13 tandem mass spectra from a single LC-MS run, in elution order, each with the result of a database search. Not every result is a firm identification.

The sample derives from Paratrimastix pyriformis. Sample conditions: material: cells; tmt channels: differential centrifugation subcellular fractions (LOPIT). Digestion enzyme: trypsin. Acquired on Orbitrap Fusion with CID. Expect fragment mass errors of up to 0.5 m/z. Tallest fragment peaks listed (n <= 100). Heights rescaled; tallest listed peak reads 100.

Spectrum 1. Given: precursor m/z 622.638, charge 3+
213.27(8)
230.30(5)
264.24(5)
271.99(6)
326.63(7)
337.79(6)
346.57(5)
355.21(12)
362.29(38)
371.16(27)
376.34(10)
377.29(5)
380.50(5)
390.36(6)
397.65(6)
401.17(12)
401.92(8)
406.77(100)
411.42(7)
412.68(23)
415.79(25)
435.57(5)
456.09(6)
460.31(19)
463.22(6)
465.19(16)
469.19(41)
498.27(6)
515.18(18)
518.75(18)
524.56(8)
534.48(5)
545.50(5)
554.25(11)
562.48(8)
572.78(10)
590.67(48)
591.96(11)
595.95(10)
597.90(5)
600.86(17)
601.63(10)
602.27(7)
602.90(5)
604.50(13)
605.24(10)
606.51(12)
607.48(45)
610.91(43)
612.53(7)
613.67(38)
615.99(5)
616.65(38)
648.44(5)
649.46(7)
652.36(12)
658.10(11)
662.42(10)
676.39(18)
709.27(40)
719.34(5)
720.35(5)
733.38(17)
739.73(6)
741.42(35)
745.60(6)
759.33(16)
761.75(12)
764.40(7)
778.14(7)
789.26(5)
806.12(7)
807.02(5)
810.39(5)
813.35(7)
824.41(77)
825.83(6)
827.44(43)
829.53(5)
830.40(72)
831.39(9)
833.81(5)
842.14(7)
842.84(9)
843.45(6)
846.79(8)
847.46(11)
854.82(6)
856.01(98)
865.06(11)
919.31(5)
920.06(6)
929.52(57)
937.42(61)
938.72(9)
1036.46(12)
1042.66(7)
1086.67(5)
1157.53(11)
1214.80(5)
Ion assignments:
  401.17 y4
  515.18 y5
  652.36 y6
  326.63 y6 2+
  709.27 y7
  355.21 y7 2+
  824.41 y8
  412.68 y8 2+
  937.42 y9
  469.19 y9 2+
  1036.46 y10
  518.75 y10 2+
  554.25 y11 2+
  605.24 y12 2+
  460.31 b2
  759.33 b5
  830.40 b6
  929.52 b7
  1042.66 b8
  1157.53 b9
  1214.80 b10
  676.39 b11 2+
  733.38 b12 2+
  761.75 b13 2+
  827.44 b14 2+
  856.01 b15 2+
  595.95 y12-H2O 2+
  741.42 b5-H2O
  616.65 parent-H2O 3+
  831.39 b6 13C
Sequence: (tmt)-ETPTTAVIDGHNGMGH [near certain, 99%]
PTMs: a TMT 6/10/11-plex tag on the N-terminus
Chemical formula: C75[13C]4H125N22[15N]O27S
Neutral mass: 1864.892 Da

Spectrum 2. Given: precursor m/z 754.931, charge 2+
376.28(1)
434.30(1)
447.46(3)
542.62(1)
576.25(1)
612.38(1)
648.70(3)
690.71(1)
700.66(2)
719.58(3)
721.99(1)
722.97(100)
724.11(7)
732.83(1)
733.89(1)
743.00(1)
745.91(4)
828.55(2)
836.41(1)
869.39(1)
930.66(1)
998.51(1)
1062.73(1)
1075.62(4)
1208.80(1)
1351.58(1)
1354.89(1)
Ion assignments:
  447.46 y2
  1075.62 y8
  745.91 parent-H2O 2+
Sequence: (tmt)-GM(ox)PAAFIEAK(tmt) [likely, 80%]
Neutral mass: 1507.847 Da

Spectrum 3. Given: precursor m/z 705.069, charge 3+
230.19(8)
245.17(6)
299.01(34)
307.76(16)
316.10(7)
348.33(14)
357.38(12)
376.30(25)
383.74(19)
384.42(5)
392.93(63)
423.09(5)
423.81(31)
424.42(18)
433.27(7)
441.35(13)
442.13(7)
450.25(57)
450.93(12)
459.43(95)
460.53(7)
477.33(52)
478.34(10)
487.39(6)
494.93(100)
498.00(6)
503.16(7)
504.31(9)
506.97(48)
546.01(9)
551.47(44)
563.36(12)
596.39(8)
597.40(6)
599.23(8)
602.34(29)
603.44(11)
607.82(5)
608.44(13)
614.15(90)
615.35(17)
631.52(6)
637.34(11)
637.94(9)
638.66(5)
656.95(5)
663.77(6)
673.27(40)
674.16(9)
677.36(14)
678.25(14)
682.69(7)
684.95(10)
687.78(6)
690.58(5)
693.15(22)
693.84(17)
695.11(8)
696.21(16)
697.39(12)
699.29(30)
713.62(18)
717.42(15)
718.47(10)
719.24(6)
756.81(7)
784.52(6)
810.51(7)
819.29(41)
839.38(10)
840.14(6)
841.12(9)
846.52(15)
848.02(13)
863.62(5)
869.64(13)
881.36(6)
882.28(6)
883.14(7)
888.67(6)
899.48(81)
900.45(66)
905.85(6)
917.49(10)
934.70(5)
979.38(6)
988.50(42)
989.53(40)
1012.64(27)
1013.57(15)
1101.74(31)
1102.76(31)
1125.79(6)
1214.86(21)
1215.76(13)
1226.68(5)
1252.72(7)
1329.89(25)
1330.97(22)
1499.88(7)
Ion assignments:
  376.30 y1
  477.33 y2
  307.76 y3 2+
  357.38 y4 2+
  784.52 y5
  392.93 y5 2+
  899.48 y6
  450.25 y6 2+
  1012.64 y7
  506.97 y7 2+
  1125.79 y8
  563.36 y8 2+
  503.16 b3
  602.34 b4
  717.42 b5
  917.49 b7
  988.50 b8
  494.93 b8 2+
  1101.74 b9
  551.47 b9 2+
  607.82 b10 2+
  1499.88 b13
  819.29 b14 2+
  869.64 b15 2+
  596.39 y3-H2O
  846.52 b6 or y14-H2O 2+
  478.34 y2 13C
  603.44 b4 13C
  1013.57 y7 13C
Sequence: (tmt)-SSVVDEAALIN(deam)AVHTK(tmt) [near certain, 99%]
PTMs: a TMT 6/10/11-plex tag on the N-terminus, deamidation on N11 and a TMT 6/10/11-plex tag on K16
Chemical formula: C87[13C]8H159N21[15N]2O30
Neutral mass: 2112.185 Da

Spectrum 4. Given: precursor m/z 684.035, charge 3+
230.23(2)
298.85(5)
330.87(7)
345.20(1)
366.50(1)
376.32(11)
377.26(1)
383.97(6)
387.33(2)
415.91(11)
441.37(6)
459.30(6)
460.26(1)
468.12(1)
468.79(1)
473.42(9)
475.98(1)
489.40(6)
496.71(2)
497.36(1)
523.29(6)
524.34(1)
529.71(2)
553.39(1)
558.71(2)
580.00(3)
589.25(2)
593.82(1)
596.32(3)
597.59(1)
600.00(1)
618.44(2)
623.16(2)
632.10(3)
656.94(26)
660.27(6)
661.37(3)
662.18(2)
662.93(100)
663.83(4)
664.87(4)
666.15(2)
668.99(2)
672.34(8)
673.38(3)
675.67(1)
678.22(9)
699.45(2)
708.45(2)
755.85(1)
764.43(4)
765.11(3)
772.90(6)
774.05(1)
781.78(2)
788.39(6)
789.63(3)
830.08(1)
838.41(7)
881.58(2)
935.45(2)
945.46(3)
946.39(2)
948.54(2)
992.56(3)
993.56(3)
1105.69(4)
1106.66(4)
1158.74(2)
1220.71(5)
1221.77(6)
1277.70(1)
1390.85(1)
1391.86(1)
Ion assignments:
  376.32 y1
  523.29 y2
  415.91 y5 2+
  945.46 y6
  473.42 y6 2+
  529.71 y7 2+
  632.10 y9 2+
  788.39 b5
  992.56 b7
  1105.69 b8
  1220.71 b9
  764.43 b12 2+
  678.22 parent-H2O 3+
  377.26 y1 13C
  524.34 y2 13C
Sequence: (tmt)-DMLAQFGLN(deam)GIHM(ox)K(tmt) [near certain, 99%]
PTMs: a TMT 6/10/11-plex tag on the N-terminus, deamidation on N9, oxidation on M13 and a TMT 6/10/11-plex tag on K14
Chemical formula: C85[13C]8H150N20[15N]2O25S2
Neutral mass: 2049.083 Da

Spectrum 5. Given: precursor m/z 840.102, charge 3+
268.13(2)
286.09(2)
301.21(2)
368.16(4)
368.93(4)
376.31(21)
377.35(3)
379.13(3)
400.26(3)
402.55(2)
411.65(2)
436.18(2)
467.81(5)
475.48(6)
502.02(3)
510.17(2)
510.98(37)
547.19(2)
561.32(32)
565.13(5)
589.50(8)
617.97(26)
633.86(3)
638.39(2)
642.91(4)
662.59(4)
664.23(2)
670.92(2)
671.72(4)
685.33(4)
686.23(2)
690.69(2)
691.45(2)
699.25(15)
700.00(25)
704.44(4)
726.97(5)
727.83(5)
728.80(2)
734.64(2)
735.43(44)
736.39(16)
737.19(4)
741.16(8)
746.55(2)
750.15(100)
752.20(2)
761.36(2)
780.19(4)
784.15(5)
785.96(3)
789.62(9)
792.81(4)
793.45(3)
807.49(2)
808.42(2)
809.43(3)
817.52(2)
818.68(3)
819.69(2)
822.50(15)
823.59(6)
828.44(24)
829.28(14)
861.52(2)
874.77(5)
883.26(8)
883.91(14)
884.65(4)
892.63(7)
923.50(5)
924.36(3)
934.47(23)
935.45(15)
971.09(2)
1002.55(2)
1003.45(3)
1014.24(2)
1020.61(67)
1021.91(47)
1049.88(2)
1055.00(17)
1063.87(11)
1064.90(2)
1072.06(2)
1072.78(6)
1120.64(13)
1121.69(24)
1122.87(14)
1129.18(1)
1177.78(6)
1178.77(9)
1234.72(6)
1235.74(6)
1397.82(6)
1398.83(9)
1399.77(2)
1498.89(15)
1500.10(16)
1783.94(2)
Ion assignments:
  376.31 y1
  475.48 y2
  638.39 y3
  735.43 y4
  822.50 y5
  923.50 y6
  1020.61 y7
  510.98 y7 2+
  1121.69 y8
  561.32 y8 2+
  642.91 y9 2+
  1398.83 y11
  700.00 y11 2+
  301.21 b1
  400.26 b2
  704.44 b5
  934.47 b7
  1120.64 b8
  589.50 b9 2+
  1234.72 b10
  617.97 b10 2+
  1397.82 b11
  699.25 b11 2+
  1498.89 b12
  750.15 b12 2+
  1783.94 b15
  892.63 b15 2+
  633.86 y9-H2O 2+
  789.62 b13-H2O 2+
  883.91 b15-H2O 2+ or b15-NH3 2+
  377.35 y1 13C
  736.39 y4 13C
  823.59 y5 13C
  924.36 y6 13C
  935.45 b7 13C
  1122.87 y8 13C
  1235.74 b10 13C
  1399.77 y11 13C
Sequence: (tmt)-AVGC(cam)SMVWGGYTPTSPYVK(tmt) [near certain, 99%]
PTMs: a TMT 6/10/11-plex tag on the N-terminus, carbamidomethylation on C4 and a TMT 6/10/11-plex tag on K19
Chemical formula: C109[13C]8H178N24[15N]2O31S2
Neutral mass: 2517.284 Da

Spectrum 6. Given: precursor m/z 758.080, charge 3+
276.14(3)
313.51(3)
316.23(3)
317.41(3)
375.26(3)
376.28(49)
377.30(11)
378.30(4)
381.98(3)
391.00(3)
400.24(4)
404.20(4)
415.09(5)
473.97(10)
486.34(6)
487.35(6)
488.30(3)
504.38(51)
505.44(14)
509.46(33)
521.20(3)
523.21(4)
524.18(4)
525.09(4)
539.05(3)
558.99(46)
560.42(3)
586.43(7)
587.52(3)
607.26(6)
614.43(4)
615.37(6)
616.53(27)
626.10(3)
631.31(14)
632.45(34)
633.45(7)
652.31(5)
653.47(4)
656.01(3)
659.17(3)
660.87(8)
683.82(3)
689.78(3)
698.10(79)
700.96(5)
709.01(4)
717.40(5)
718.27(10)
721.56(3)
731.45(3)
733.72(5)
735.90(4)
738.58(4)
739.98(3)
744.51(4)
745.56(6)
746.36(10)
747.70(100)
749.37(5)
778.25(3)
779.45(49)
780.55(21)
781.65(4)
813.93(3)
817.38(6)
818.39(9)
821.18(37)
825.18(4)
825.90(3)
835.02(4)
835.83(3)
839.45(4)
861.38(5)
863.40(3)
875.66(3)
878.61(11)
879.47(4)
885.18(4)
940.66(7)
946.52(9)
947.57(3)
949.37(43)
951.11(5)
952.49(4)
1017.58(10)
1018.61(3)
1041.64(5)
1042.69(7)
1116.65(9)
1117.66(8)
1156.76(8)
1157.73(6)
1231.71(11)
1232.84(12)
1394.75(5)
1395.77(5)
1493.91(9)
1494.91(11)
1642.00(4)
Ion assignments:
  376.28 y1
  504.38 y2
  632.45 y3
  779.45 y4
  878.61 y5
  1041.64 y6
  1156.76 y7
  1642.00 y12
  631.31 b5
  946.52 b8
  473.97 b8 2+
  1017.58 b9
  509.46 b9 2+
  1116.65 b10
  558.99 b10 2+
  1231.71 b11
  616.53 b11 2+
  1394.75 b12
  698.10 b12 2+
  1493.91 b13
  747.70 b13 2+
  821.18 b14 2+
  949.37 b16 2+
  486.34 y2-H2O
  487.35 y2-NH3
  615.37 y3-NH3
  377.30 y1 13C
  505.44 y2 13C
  633.45 y3 13C
  780.55 y4 13C
  879.47 y5 13C
  947.57 b8 13C
  1018.61 b9 13C
  1157.73 y7 13C
Sequence: (tmt)-SGTGVSVEAVDYVFQQK(tmt) [near certain, 99%]
PTMs: a TMT 6/10/11-plex tag on the N-terminus and a TMT 6/10/11-plex tag on K17
Chemical formula: C96[13C]8H164N22[15N]2O32
Neutral mass: 2271.218 Da

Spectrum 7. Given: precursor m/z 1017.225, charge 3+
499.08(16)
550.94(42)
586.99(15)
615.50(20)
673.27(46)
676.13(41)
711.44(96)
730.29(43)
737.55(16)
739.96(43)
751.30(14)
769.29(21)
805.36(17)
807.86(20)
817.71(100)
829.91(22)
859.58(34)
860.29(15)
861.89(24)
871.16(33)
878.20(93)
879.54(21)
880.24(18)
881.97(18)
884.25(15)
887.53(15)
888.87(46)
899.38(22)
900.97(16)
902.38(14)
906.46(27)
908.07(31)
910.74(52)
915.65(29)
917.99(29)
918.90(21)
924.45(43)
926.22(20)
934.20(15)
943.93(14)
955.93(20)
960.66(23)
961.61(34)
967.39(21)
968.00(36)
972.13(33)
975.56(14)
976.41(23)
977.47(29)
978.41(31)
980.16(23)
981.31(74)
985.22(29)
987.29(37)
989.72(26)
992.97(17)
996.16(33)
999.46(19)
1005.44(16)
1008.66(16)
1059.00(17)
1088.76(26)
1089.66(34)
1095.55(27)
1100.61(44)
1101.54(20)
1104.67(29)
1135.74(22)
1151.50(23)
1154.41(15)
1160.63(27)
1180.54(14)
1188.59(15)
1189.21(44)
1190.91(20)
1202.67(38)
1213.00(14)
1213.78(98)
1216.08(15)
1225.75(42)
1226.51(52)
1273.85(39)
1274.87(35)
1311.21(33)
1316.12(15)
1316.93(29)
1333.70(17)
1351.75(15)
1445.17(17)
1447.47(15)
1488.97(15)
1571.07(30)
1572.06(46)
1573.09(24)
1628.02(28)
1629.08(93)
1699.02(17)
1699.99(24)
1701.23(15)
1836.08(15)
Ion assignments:
  673.27 y6
  976.41 y9
  1089.66 y10
  1202.67 y11
  1273.85 y12
  737.55 y14 2+
  1571.07 y15
  1628.02 y16
  1699.02 y17
  1836.08 y18
  1095.55 y21 2+
  1160.63 y22 2+
  615.50 b4
  730.29 b5
  859.58 b6
  987.29 b7
  1100.61 b8
  1213.78 b9
  676.13 b10 2+
  711.44 b11 2+
  739.96 b12 2+
  888.87 b15 2+
  924.45 b16 2+
  1188.59 b21 2+
  1333.70 b10-NH3
  879.54 b15-H2O 2+
  1101.54 b8 13C
  1274.87 y12 13C
Sequence: (tmt)-QASVDEQLLHAGPTVALLTSDVNVVSR via the M+1 peak [near certain, 99%]
PTMs: a TMT 6/10/11-plex tag on the N-terminus
Chemical formula: C129[13C]4H223N36[15N]O44
Neutral mass: 3048.653 Da (M+1 peak)

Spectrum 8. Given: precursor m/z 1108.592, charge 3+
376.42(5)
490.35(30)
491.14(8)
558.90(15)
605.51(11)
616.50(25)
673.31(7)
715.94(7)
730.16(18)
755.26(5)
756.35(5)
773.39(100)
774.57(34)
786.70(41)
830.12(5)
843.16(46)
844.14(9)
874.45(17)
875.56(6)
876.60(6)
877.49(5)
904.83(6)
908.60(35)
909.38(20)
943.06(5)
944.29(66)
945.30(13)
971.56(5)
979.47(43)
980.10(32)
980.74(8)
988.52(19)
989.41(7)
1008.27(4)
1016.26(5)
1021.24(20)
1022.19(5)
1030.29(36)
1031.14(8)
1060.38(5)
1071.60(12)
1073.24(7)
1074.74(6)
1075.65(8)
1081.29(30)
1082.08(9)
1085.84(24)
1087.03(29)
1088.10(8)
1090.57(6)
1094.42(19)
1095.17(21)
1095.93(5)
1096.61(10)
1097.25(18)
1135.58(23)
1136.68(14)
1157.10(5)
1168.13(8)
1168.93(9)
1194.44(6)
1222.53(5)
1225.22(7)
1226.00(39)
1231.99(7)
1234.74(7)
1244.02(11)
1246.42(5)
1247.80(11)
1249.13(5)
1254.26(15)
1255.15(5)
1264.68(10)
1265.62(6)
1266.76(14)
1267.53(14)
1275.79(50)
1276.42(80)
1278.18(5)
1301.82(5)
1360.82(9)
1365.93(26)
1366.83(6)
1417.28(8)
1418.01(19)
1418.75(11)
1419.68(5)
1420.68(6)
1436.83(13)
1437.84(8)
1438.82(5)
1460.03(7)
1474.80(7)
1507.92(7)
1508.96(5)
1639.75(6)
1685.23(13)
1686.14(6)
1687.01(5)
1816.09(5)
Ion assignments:
  376.42 y1
  605.51 y3
  773.39 y5
  874.45 y6
  988.52 y7
  1135.58 y8
  1264.68 y9
  1436.83 y11
  558.90 b6 2+
  616.50 b7 2+
  730.16 b9 2+
  786.70 b10 2+
  843.16 b11 2+
  1816.09 b12
  908.60 b12 2+
  944.29 b13 2+
  979.47 b14 2+
  1030.29 b15 2+
  1168.13 b17 2+
  1225.22 b18 2+
  1275.79 b19 2+
  971.56 y7-NH3
  1418.75 y11-H2O
  1021.24 b15-H2O 2+
  1085.84 b16-H2O 2+
  1266.76 b19-H2O 2+
  490.35 y2 or b2
  1417.28 y22 2+ or b22 2+
  774.57 y5 13C
  875.56 y6 13C
  989.41 y7 13C
  1136.68 y8 13C
  1265.62 y9 13C
  1437.84 y11 13C
Sequence: (tmt)-LFGK(tmt)PDDNLLIMAATEM(ox)NTPADNK(tmt) via the M+1 peak [very likely, 90%]
PTMs: a TMT 6/10/11-plex tag on the N-terminus, a TMT 6/10/11-plex tag on K4, oxidation on M17 and a TMT 6/10/11-plex tag on K24
Chemical formula: C137[13C]12H243N32[15N]3O45S2
Neutral mass: 3322.754 Da (M+1 peak)

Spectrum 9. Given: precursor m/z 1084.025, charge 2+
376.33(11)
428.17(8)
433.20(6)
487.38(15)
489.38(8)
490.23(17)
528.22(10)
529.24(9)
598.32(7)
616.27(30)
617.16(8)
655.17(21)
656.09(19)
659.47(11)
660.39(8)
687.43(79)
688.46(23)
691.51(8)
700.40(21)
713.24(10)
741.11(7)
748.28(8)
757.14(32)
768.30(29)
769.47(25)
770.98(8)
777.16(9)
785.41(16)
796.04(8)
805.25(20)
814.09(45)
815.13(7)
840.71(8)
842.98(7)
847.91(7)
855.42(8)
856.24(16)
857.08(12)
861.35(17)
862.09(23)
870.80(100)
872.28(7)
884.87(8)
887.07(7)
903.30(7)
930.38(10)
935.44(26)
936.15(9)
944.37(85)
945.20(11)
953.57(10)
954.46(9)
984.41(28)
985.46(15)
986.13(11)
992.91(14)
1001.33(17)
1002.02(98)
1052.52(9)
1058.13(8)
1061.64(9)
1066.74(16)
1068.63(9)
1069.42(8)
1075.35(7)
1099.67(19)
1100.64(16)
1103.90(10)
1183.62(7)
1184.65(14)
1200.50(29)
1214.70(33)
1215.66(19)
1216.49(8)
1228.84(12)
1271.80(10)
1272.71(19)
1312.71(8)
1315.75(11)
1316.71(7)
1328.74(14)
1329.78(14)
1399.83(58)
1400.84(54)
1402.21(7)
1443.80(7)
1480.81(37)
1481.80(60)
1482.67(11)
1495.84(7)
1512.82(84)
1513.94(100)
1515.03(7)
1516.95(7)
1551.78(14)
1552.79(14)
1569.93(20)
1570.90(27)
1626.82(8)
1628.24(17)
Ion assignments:
  428.17 y3
  655.17 y6
  768.30 y7
  953.57 y10
  1068.63 y11
  1183.62 y12
  1312.71 y13
  1480.81 y15
  1551.78 y16
  487.38 b2
  616.27 b3
  687.43 b4
  855.42 b6
  984.41 b7
  1099.67 b8
  1214.70 b9
  1271.80 b10
  1328.74 b11
  1399.83 b12
  1512.82 b13
  757.14 b13 2+
  1569.93 b14
  1626.82 b15
  814.09 b15 2+
  870.80 b16 2+
  944.37 b17 2+
  1495.84 b13-NH3
  659.47 a4
  617.16 b3 13C
  688.46 b4 13C
  985.46 b7 13C
  1100.64 b8 13C
  1215.66 b9 13C
  1400.84 b12 13C
Sequence: K(tmt)EEAPAEDDGGALGGLFDF [near certain, 99%]
PTMs: a TMT 6/10/11-plex tag on K1
Chemical formula: C93[13C]4H144N21[15N]O34
Neutral mass: 2166.035 Da

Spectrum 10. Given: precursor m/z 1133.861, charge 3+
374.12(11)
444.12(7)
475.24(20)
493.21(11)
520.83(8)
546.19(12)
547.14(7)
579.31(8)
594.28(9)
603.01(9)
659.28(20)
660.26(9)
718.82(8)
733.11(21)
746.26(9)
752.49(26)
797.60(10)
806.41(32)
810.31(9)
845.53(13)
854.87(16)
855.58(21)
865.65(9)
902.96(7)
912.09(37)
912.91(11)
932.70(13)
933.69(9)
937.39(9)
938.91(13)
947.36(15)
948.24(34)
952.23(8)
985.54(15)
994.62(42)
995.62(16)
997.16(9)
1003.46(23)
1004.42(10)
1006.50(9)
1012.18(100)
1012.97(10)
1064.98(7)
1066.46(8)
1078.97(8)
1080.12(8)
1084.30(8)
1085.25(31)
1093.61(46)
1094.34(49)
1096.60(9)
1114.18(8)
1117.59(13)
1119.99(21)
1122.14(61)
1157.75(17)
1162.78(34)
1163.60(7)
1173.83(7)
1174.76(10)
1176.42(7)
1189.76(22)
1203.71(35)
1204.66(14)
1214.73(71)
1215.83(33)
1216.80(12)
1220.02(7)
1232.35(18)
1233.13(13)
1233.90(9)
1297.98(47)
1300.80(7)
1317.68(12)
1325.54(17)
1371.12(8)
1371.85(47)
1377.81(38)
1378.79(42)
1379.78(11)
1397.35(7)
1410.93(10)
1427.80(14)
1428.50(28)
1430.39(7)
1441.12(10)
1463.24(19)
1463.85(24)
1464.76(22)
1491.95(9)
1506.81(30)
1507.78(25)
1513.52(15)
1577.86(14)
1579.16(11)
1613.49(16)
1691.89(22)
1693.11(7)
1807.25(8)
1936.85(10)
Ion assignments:
  475.24 y4
  806.41 y7
  994.62 y9
  1157.75 y10
  579.31 y10 2+
  1214.73 y11
  1377.81 y12
  1506.81 y13
  1577.86 y14
  1691.89 y15
  1006.50 y27 3+
  932.70 b7
  1117.59 b9
  603.01 b10 2+
  1317.68 b11
  733.11 b12 2+
  797.60 b13 2+
  854.87 b14 2+
  912.09 b15 2+
  1012.18 b17 2+
  1093.61 b18 2+
  1122.14 b19 2+
  1203.71 b20 2+
  1232.35 b21 2+
  1297.98 b22 2+
  1371.12 b23 2+
  1427.80 b24 2+
  1463.24 b25 2+
  1613.49 b28 2+
  985.54 b8-H2O
  1300.80 b11-NH3
  902.96 b15-H2O 2+
  933.69 b7 13C
  995.62 y9 13C
  1215.83 y11 13C
  1507.78 y13 13C
Sequence: (tmt)-D(-h2o)GHGPAWANSLFEDNAEYGYGMFLATAQR [likely, 80%]
Neutral mass: 3398.561 Da

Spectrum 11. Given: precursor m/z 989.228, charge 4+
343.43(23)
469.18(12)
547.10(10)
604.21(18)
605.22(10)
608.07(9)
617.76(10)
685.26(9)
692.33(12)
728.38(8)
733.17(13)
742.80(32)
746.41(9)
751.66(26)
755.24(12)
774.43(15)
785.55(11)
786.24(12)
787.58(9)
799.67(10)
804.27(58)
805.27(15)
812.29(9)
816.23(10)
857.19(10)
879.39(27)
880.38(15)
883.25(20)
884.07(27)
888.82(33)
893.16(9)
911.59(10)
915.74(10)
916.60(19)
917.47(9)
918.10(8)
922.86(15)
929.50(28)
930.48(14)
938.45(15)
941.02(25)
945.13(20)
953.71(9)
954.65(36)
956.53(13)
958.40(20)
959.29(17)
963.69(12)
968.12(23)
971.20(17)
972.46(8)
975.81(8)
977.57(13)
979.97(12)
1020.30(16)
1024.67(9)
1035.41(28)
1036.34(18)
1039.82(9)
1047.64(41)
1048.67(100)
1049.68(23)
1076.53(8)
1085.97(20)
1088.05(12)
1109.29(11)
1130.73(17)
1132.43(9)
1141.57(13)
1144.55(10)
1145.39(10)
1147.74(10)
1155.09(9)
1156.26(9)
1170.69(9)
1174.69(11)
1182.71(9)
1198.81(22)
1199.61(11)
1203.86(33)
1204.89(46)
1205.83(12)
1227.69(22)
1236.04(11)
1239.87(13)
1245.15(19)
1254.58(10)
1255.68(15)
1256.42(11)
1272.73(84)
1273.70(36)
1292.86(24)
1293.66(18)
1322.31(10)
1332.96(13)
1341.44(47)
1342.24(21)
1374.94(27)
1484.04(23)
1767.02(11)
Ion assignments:
  343.43 y3
  751.66 y7
  879.39 y8
  1182.71 y11
  1239.87 y12
  1484.04 y14
  742.80 y14 2+
  799.67 y15 2+
  1024.67 y20 2+
  1292.86 y26 2+
  1341.44 y27 2+
  804.27 b6
  972.46 b8
  1272.73 b11
  954.65 b8-H2O
  1255.68 b11-NH3
  805.27 b6 13C
  880.38 y8 13C
  1273.70 b11 13C
Sequence: (tmt)-DEATSAPAEGNPPGGNPNPANPANPFGFGVQFGGFPAR via the M+1 peak [likely, 80%]
Neutral mass: 3952.883 Da (M+1 peak)

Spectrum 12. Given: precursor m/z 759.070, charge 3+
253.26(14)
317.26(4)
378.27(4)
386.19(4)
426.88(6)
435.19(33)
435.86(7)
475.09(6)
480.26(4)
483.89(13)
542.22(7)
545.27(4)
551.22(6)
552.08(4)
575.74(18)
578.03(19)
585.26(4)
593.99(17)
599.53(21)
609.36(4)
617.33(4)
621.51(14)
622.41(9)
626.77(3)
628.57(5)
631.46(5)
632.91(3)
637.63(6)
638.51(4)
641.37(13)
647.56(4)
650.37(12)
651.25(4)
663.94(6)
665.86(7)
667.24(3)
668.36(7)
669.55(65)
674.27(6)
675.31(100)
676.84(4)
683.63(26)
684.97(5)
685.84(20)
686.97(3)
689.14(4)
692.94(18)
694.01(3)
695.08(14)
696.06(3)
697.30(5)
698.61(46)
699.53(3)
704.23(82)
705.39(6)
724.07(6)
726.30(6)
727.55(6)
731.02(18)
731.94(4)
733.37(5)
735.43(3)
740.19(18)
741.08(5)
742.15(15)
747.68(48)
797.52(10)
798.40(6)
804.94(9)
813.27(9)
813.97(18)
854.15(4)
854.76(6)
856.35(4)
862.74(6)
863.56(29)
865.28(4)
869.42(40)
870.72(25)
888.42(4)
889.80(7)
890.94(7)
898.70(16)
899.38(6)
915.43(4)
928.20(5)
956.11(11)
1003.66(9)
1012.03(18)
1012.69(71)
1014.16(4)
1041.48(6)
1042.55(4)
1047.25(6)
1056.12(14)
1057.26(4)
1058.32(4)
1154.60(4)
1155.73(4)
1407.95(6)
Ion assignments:
  253.26 y2
  480.26 y4
  551.22 y5
  650.37 y6
  797.52 y7
  317.26 b1
  542.22 b3
  641.37 b4
  869.42 b6
  435.19 b6 2+
  483.89 b7 2+
  575.74 b9 2+
  683.63 b11 2+
  740.19 b12 2+
  813.27 b13 2+
  898.70 b15 2+
  1012.03 b17 2+
  731.02 b12-H2O 2+
  386.19 a2
  651.25 y6 13C
  798.40 y7 13C
Sequence: (tmt)-SPQVNNPPSNTLFVANLSF [very likely, 90%]
PTMs: a TMT 6/10/11-plex tag on the N-terminus
Chemical formula: C100[13C]4H160N25[15N]O31
Neutral mass: 2274.188 Da

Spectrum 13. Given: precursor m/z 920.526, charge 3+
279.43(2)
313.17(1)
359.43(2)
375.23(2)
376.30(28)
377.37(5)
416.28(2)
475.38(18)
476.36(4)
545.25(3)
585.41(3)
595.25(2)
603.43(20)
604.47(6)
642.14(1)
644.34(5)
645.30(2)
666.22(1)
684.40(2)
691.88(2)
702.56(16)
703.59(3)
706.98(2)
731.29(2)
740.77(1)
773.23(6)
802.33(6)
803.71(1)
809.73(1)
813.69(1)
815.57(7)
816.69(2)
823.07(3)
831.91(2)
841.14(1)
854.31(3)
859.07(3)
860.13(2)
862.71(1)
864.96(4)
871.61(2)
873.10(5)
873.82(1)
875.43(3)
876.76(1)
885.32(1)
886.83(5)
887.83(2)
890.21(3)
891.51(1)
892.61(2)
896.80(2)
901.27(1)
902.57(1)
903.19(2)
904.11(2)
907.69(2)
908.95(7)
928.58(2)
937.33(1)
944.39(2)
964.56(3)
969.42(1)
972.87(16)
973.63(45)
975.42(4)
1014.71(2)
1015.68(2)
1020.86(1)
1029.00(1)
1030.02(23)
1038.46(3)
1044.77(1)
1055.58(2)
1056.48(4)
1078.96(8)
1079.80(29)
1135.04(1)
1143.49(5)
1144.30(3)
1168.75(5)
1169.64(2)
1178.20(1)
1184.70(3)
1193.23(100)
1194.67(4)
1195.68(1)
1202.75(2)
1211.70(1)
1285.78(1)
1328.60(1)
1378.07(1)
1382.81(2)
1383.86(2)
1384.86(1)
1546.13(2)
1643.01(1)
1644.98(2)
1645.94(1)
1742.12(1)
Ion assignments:
  376.30 y1
  475.38 y2
  603.43 y3
  702.56 y4
  815.57 y5
  416.28 b2
  545.25 b3
  644.34 b4
  731.29 b5
  802.33 b6
  1055.58 b9
  1168.75 b10
  1382.81 b12
  1644.98 b14
  823.07 b14 2+
  972.87 b17 2+
  1030.02 b18 2+
  585.41 y3-H2O
  377.37 y1 13C
  476.36 y2 13C
  604.47 y3 13C
  645.30 b4 13C
  703.59 y4 13C
  816.69 y5 13C
  1169.64 b10 13C
  1645.94 b14 13C
Sequence: (tmt)-SVQ(deam)VSAGPVLDVDFTQALVQVK(tmt) [near certain, 98%]
PTMs: a TMT 6/10/11-plex tag on the N-terminus, deamidation on Q3 and a TMT 6/10/11-plex tag on K22
Chemical formula: C119[13C]8H209N27[15N]2O38
Neutral mass: 2758.556 Da